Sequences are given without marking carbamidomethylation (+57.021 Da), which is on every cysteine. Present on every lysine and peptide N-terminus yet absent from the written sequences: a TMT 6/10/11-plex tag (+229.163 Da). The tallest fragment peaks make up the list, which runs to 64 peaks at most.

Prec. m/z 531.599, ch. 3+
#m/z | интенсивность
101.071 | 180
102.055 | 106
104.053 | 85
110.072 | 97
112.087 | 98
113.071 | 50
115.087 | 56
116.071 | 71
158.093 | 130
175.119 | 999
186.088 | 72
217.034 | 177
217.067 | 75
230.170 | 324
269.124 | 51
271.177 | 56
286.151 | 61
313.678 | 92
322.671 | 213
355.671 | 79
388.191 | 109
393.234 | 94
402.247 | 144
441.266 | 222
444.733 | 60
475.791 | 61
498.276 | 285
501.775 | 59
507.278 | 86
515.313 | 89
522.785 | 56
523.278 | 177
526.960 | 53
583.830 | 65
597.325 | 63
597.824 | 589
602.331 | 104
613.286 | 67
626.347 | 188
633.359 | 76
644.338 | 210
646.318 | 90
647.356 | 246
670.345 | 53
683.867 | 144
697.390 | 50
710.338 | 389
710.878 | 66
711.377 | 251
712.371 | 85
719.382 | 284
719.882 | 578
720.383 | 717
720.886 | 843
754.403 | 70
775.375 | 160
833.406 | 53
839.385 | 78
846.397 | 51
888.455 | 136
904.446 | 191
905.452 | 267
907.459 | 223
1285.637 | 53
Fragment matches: 101.071 is imm(Q) | 102.055 is imm(E) | 110.072 is imm(H) | 112.087 is imm(R-NH3) | 158.093 is y1-NH3 | 175.119 is y1 | 230.170 is intact tag | 355.671 is y5 2+ | 441.266 is b3 | 613.286 is y4 | 626.347 is b5 | 710.338 is y5 | 754.403 is b6 | 839.385 is y6
Plausible peptides:
  GPGGQQEPDWHR 0.99
Mods: only the fixed ones; Cleavages seen: 6 of 11; Precursor neutral mass: 1591.775 Da

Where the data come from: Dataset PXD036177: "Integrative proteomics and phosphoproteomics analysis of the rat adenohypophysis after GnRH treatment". Sample: Rattus norvegicus. Experimental condition: material: adenohypophysis; multiplexed conditions: negative control and GnRH (gonadorelin) treated. Proteins were proteolysed with trypsin. Note that the data were acquired on Q Exactive HF with HCD fragmentation.